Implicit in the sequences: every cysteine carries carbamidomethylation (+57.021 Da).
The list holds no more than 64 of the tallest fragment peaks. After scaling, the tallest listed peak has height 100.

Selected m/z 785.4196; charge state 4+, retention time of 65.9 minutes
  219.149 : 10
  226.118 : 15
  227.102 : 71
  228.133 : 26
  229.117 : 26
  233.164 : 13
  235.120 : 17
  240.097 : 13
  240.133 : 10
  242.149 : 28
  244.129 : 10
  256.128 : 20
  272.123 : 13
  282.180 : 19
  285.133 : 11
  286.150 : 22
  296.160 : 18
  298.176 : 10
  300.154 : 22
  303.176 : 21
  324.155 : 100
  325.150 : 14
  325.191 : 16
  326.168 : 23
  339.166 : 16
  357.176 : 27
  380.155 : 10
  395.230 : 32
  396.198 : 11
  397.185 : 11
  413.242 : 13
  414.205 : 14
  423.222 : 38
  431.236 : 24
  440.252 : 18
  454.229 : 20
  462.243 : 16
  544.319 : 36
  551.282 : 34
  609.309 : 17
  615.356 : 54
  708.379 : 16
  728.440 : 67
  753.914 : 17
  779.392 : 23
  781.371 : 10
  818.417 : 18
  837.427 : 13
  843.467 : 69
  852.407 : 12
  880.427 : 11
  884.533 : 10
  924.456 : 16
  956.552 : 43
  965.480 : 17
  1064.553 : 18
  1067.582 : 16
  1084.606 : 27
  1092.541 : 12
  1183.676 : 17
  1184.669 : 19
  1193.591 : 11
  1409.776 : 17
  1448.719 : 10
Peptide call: LAGDPNLHFVESPALAPPEVQIDIALQQR, 0.50 / LAGDPNLHFVESPALAPPEVQIDLALQQR, 0.50
Measured neutral mass: 3137.649 Da
Fragment annotation (best match):
324.155 internal PPE
227.102 internal PE
843.467 y7
728.440 y6
615.356 y5
956.552 y8
423.222 internal PPEV
544.319 y4
551.282 internal PPEVQ
242.149 b3
1084.606 y9
357.176 b4
229.117 internal VE
228.133 internal NL
431.236 y3
326.168 internal PEV
286.150 y2-NH3
300.154 internal DIA
303.176 y2
256.128 internal SPA
454.229 b5
1184.669 y10 isotope
282.180 internal PAL
818.417 b8
1064.553 b10
1409.776 y12
1183.676 y10
753.914 y13²⁺
965.480 b9
609.309 internal PNLHF
708.379 internal PNLHFV
462.243 internal PNLH
1067.582 y9-NH3
339.166 b4-H2O
414.205 y3-NH3
413.242 internal IDIA
285.133 internal HF
1193.591 b11
1448.719 b14

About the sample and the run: Protein cleavage by trypsin. The experiment used HCD for fragmentation.